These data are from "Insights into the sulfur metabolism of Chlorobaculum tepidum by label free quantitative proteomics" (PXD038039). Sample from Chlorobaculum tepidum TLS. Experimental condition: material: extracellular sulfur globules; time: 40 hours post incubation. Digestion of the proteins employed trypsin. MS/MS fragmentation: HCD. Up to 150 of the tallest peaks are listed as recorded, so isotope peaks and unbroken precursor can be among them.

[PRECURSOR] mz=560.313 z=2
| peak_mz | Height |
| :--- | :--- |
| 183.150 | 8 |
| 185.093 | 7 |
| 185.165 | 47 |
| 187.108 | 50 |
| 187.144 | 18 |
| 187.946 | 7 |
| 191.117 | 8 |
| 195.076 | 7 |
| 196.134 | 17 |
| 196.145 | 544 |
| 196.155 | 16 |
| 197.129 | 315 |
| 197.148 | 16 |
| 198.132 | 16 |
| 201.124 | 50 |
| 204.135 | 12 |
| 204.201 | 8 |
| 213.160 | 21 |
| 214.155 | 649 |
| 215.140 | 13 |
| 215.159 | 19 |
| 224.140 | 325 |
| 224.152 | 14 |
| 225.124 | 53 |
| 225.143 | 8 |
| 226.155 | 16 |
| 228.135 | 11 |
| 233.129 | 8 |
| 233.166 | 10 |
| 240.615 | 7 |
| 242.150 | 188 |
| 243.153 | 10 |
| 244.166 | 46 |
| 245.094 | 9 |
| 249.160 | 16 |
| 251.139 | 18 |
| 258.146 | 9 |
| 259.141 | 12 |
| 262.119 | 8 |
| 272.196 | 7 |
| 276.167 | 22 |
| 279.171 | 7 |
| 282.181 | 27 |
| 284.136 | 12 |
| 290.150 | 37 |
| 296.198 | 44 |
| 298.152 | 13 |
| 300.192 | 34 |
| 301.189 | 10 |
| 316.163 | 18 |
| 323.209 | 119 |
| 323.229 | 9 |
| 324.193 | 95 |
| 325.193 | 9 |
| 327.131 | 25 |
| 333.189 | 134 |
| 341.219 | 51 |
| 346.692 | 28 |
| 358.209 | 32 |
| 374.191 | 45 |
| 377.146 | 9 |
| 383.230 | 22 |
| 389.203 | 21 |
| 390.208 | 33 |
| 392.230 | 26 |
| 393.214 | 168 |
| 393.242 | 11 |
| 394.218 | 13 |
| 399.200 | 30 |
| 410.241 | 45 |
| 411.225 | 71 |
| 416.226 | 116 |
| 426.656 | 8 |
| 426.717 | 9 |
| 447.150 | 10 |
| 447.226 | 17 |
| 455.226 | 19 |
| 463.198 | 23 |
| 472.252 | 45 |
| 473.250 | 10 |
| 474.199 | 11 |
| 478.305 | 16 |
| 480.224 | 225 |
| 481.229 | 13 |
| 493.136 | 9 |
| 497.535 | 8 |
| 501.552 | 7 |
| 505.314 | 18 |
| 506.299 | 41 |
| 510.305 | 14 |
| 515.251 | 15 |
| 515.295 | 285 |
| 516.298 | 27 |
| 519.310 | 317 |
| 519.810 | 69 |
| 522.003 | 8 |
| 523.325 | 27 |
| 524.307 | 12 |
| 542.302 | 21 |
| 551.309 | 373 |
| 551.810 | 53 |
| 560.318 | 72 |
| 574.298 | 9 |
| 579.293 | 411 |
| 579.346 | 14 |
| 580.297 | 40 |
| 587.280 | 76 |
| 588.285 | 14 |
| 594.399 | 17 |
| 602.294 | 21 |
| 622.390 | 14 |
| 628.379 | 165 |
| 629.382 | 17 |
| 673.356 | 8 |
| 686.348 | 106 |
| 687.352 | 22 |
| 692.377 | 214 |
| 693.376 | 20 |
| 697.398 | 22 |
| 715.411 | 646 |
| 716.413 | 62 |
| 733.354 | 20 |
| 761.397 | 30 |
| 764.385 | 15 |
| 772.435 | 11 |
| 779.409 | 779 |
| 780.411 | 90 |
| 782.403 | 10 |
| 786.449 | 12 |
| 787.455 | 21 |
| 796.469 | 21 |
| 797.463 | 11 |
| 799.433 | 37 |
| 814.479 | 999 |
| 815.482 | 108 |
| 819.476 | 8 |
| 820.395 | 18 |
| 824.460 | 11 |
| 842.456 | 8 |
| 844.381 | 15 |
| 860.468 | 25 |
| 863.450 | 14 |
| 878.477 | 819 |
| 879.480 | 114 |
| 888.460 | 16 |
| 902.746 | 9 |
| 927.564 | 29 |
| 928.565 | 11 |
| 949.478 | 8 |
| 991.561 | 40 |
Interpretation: QIVSLVM(ox)GTR
How sure: firm
PTMs: oxidation on M7; Chemical formula: C47H86N14O15S; Calculated mass: 1118.6118 Da; Explained intensity: 74%; Bonds covered: 8 of 9; Source protein: Magnesium-chelatase 67 kDa subunit (bchD, Q93SW0); Residues: 176-185; Neutral mass: 1118.611 Da; Stretches of unproven order: T9-R10
Interpreted peaks:
* 814.479 = y8-CH4SO
* 878.477 = y8
* 779.409 = y7
* 214.155 = a2
* 715.411 = y7-CH4SO
* 579.293 = y5
* 551.309 = parent-H2O++
* 224.140 = b2-H2O
* 515.295 = y5-CH4SO
* 480.224 = y4
* 692.377 = y6
* 242.150 = b2
* 628.379 = y6-CH4SO
* 333.189 = y3
* 323.209 = b3-H2O
* 416.226 = y4-CH4SO
* 879.480 = y8 iso1
* 815.482 = y8-CH4SO iso1
* 324.193 = b3-NH3
* 780.411 = y7 iso1
* 560.318 = parent++
* 411.225 = b4-NH3
* 716.413 = y7-CH4SO iso1
* 225.124 = b2-NH3
* 551.810 = parent-H2O++ iso1
* 341.219 = b3
* 201.124 = internal SL
* 187.108 = internal VS
* 185.165 = internal IV-CO
* 410.241 = b4-H2O
* 991.561 = y9
* 580.297 = y5 iso1
* 290.150 = y5++
* 300.192 = internal IVS
* 390.208 = y7++
* 358.209 = y7-CH4SO++
* 761.397 = y7-H2O
* 927.564 = y9-CH4SO
* 346.692 = y6++
* 516.298 = y5-CH4SO iso1
* 523.325 = b5-H2O
* 282.181 = internal IVS-H2O
* 860.468 = y8-H2O
* 463.198 = y4-NH3
* 276.167 = y2
* 213.160 = internal IV
* 693.376 = y6 iso1
* 215.159 = a2 iso1
* 316.163 = y3-NH3
* 447.226 = internal SLVM(ox)
* 629.382 = y6-CH4SO iso1
* 622.390 = b6-H2O
* 481.229 = y4 iso1
* 259.141 = y2-NH3
* 524.307 = b5-NH3
* 928.565 = y9-CH4SO iso1
* 243.153 = b2 iso1
* 325.193 = b3-NH3 iso1
* 225.143 = b2-H2O iso1